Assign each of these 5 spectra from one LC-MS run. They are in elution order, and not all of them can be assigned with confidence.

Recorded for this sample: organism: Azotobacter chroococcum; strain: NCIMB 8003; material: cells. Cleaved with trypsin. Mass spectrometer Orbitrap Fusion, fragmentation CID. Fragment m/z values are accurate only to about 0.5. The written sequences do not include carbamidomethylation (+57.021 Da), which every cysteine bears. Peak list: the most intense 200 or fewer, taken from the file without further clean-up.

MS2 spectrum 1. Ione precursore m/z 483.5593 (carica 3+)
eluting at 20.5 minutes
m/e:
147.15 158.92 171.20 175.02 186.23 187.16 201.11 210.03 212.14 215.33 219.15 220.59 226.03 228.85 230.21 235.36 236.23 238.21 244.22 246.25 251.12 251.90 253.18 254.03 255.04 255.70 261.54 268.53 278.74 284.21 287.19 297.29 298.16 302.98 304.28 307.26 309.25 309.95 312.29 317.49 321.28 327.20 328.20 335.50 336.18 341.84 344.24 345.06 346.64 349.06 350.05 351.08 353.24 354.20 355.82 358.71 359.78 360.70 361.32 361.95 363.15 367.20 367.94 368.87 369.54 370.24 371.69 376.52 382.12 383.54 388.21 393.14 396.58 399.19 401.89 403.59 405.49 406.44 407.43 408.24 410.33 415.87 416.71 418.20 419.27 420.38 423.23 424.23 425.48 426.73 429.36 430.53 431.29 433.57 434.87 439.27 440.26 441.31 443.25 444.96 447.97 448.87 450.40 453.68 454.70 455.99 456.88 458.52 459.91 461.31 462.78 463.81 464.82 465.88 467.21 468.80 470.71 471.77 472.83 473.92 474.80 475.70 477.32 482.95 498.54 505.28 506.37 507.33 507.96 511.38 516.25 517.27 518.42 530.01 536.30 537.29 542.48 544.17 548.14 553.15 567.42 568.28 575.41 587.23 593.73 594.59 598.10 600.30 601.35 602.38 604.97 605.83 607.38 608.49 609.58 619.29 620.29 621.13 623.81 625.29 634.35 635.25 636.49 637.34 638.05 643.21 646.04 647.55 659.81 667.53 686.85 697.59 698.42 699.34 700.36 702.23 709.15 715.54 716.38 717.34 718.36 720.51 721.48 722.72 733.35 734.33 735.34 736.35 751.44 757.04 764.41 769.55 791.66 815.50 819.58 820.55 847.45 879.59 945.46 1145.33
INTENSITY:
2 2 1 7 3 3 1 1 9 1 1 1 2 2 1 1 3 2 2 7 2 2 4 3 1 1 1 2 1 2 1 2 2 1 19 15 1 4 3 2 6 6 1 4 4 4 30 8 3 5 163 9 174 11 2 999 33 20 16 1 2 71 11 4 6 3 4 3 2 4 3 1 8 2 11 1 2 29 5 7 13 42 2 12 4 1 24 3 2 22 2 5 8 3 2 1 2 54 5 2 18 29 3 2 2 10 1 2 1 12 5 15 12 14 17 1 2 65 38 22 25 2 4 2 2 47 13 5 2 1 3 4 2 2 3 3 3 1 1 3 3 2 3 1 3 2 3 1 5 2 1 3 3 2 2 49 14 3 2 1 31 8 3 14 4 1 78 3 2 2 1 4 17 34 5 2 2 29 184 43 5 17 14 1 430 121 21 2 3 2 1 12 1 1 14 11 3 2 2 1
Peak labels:
| m/z | ion |
|---|---|
| 350.05 | b6-H2O++ |
| 619.29 | y6 |
| 505.28 | y4 |
| 699.34 | b6-H2O |
| 620.29 | y6 isotope |
| 506.37 | y4 isotope |
| 700.36 | b6-H2O isotope |
First choice: DWGDQDLGGQMVK
Confidence: 75%

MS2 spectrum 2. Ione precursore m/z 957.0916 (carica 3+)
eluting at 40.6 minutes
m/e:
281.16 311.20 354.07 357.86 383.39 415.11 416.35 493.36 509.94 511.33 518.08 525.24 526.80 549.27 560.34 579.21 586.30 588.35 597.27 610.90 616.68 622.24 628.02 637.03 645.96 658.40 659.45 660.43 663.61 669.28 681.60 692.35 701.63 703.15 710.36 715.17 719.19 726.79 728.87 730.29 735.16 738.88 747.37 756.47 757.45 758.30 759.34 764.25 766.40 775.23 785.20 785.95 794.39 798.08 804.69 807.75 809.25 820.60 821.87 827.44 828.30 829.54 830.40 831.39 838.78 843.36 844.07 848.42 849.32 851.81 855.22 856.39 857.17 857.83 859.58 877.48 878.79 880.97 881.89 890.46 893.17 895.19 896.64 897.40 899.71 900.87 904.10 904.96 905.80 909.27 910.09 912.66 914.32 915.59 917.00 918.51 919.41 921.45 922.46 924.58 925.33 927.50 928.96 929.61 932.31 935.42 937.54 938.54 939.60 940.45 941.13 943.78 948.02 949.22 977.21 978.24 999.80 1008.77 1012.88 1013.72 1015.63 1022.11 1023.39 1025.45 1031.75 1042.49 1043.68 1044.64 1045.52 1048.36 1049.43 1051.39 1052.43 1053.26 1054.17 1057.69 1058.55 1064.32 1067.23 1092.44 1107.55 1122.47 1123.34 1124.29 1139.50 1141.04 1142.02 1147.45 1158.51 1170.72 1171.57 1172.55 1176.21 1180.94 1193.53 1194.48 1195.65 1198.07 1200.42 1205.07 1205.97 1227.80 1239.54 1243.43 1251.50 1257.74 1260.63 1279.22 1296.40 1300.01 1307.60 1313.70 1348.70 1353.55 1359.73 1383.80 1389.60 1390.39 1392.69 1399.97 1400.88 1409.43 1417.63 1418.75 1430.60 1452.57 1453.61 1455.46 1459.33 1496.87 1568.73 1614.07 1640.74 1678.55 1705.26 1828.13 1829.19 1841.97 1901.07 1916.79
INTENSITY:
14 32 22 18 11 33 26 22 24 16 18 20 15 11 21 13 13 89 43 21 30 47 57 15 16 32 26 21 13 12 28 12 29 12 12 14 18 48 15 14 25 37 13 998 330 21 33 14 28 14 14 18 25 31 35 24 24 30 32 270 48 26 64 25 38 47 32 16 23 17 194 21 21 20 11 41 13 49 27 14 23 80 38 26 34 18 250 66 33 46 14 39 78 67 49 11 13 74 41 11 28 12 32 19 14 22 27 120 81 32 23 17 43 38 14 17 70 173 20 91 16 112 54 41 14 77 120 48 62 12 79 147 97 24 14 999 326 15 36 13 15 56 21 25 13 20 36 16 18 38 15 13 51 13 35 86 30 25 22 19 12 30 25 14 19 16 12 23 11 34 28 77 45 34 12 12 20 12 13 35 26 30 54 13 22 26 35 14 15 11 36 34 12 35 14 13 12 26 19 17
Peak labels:
| m/z | ion |
|---|---|
| 1057.69 | b19++ |
| 756.47 | y8 |
| 757.45 | y8 isotope |
| 827.44 | y9 |
| 855.22 | b7 |
| 1051.39 | b9 |
| 938.54 | y10-NH3 |
| 1022.11 | b18++ |
| 1052.43 | b9 isotope |
| 1013.72 | b18-NH3++ |
| 588.35 | y6 |
| 939.60 | y10-NH3 isotope |
| 914.32 | b16++ |
| 1042.49 | y11 |
| 1122.47 | b10 |
| 1417.63 | y14 |
| 726.79 | b13++ |
| 828.30 | y9 isotope |
| 1025.45 | y11-NH3 |
| 1193.53 | b11 |
| 1353.55 | b12 |
| 1452.57 | b13 |
| 856.39 | b7 isotope |
| 1123.34 | b10 isotope |
| 1418.75 | y14 isotope |
First choice: HCPDCGQPVAACVCSQSQAPAGDGIAR
Confidence: 99%
PTMs: only the fixed ones
Elemental formula: C113H181N39O41S4
Mass error: +12.9 ppm
Backbone bonds with an ion: 10 of 26

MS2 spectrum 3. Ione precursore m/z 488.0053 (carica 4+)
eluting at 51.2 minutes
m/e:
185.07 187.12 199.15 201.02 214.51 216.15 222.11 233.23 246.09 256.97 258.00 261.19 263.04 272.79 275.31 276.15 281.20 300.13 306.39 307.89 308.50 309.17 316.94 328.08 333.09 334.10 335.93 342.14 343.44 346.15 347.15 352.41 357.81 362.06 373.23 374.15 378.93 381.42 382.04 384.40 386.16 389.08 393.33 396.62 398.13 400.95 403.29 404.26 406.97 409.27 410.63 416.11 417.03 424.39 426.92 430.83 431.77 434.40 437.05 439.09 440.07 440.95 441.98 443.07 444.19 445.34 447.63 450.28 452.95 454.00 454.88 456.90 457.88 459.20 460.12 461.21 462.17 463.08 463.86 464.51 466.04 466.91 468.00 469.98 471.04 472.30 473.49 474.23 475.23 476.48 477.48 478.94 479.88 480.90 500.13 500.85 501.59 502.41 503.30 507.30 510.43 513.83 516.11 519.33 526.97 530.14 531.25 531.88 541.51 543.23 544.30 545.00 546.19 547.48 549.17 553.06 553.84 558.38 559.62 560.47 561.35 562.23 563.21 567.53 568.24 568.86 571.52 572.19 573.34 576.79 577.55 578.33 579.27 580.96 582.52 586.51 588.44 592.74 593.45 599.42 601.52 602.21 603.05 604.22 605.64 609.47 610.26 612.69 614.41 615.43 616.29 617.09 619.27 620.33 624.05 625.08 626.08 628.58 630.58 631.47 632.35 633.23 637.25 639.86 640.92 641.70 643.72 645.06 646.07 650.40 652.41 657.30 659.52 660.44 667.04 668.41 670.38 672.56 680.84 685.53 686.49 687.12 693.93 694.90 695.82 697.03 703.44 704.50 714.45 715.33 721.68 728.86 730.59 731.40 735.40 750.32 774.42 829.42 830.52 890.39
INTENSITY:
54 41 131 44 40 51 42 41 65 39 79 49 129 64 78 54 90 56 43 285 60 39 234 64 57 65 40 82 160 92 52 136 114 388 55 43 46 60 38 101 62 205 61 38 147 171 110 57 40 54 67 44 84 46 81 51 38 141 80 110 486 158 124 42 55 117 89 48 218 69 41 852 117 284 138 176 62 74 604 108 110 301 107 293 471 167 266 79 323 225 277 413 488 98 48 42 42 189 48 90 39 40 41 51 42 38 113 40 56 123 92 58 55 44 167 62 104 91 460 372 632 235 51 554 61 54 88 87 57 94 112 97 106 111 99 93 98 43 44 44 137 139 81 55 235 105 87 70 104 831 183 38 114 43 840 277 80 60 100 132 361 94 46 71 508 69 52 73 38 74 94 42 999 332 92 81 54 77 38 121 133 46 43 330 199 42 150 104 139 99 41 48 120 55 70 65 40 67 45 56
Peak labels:
| m/z | ion |
|---|---|
| 659.52 | b12++ |
| 624.05 | b11++ |
| 561.35 | y5 or b5 |
| 567.53 | b10++ |
| 632.35 | y6 |
| 694.90 | y13++ or b13++ |
| 703.44 | y7 |
| 730.59 | b14++ |
| 403.29 | y3 |
| 630.58 | y12++ |
| 633.23 | y6 isotope |
First choice: FGISREEQDALAAASQQK
Confidence: 99%
PTMs: none
Elemental formula: C82H133N25O30
Mass error: +13.9 ppm
Backbone bonds with an ion: 6 of 17

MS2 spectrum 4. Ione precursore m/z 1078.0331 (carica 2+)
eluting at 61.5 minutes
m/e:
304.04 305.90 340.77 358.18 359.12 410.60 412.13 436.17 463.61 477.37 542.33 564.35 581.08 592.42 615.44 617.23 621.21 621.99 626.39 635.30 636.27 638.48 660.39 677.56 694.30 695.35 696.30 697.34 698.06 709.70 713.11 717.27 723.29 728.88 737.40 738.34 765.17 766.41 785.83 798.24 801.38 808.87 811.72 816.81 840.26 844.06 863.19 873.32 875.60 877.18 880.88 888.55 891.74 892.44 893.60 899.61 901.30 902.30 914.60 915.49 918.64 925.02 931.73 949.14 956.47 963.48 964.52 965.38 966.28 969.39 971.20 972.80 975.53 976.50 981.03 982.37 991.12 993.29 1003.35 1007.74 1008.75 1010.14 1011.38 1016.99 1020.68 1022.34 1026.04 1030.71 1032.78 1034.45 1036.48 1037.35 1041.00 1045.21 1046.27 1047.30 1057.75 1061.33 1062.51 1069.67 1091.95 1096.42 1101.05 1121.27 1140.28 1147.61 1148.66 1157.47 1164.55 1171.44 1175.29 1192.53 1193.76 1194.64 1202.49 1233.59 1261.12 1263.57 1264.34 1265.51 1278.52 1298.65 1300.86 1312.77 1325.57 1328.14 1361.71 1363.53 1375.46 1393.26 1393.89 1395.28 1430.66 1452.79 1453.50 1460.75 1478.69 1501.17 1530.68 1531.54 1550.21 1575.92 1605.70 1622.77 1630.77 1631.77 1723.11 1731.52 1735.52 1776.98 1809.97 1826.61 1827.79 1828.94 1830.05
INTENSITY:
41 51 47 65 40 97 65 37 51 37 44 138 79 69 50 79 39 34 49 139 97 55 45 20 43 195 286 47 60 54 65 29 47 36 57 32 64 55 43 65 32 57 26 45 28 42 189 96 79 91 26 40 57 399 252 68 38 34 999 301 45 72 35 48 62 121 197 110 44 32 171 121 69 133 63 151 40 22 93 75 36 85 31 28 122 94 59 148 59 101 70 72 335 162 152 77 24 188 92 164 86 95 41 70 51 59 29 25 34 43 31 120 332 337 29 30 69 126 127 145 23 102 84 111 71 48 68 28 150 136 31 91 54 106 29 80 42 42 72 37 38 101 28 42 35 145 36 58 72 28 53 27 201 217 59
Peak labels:
| m/z | ion |
|---|---|
| 892.44 | b8 |
| 893.60 | b8 isotope |
| 964.52 | y8 |
| 695.35 | y5 |
| 564.35 | y4-H2O |
| 1263.57 | y11 |
| 963.48 | b9 |
| 1192.53 | y10 |
| 965.38 | y8 isotope |
| 1460.75 | b14 |
| 626.39 | b6 |
| 304.04 | y2 |
| 1630.77 | y14 |
First choice: NTIPVTHEAPMPGDLFMER
Confidence: 90%
PTMs: none
Elemental formula: C94H147N25O29S2
Mass error: +12.9 ppm
Backbone bonds with an ion: 7 of 18

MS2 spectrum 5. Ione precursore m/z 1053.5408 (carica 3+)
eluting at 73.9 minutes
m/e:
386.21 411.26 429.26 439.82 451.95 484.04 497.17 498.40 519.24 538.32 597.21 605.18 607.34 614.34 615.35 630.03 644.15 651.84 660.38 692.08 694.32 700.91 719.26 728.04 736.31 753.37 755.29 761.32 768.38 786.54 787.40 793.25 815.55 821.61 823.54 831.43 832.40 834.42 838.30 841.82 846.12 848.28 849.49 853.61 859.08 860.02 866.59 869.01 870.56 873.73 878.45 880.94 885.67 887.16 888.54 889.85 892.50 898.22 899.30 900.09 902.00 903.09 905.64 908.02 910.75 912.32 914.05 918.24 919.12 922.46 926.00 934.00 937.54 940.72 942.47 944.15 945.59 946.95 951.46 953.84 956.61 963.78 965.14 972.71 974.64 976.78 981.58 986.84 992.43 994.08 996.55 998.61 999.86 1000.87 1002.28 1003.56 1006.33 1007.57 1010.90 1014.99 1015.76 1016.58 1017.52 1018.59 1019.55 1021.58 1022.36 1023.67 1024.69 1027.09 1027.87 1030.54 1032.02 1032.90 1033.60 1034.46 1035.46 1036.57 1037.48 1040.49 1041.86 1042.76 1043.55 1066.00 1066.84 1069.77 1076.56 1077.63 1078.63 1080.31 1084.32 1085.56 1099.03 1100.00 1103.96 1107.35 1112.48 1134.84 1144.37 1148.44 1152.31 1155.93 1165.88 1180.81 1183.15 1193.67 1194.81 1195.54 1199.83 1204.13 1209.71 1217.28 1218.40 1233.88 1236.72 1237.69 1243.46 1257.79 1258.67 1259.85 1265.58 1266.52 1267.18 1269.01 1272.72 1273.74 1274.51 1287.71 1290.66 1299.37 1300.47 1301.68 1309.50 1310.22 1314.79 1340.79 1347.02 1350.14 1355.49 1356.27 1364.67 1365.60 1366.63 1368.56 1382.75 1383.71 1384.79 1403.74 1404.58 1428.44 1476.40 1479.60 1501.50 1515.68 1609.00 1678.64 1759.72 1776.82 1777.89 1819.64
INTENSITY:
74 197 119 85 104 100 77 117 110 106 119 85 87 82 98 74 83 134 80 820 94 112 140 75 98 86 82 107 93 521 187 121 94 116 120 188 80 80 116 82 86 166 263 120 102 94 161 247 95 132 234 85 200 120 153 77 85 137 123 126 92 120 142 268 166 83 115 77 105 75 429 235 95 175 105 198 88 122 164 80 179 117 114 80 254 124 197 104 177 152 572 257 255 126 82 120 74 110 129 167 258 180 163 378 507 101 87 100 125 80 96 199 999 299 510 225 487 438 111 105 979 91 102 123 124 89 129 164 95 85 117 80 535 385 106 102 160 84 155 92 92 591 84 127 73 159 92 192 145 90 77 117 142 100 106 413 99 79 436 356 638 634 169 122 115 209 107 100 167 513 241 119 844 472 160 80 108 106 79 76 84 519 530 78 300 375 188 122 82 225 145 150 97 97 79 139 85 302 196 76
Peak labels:
| m/z | ion |
|---|---|
| 1041.86 | y20++ |
| 1309.50 | y25++ |
| 692.08 | y13++ |
| 1265.58 | y24++ |
| 1155.93 | y22++ |
| 1099.03 | y21++ |
| 786.54 | y7 |
| 1365.60 | y26++ |
| 1776.82 | b17 |
| 1382.75 | y13 |
| 849.49 | b8 |
| 885.67 | y8 |
| 411.26 | b4-H2O |
| 1777.89 | b17 isotope |
| 787.40 | y7 isotope |
| 1077.63 | b10 |
| 429.26 | b4 |
| 1078.63 | b10 isotope |
| 937.54 | b18++ |
First choice: LSDILSGYIDPDDDSAVPAEAEVPVDLKSK
Confidence: 90%
PTMs: none
Elemental formula: C138H220N32O52
Mass error: +14.3 ppm
Backbone bonds with an ion: 10 of 29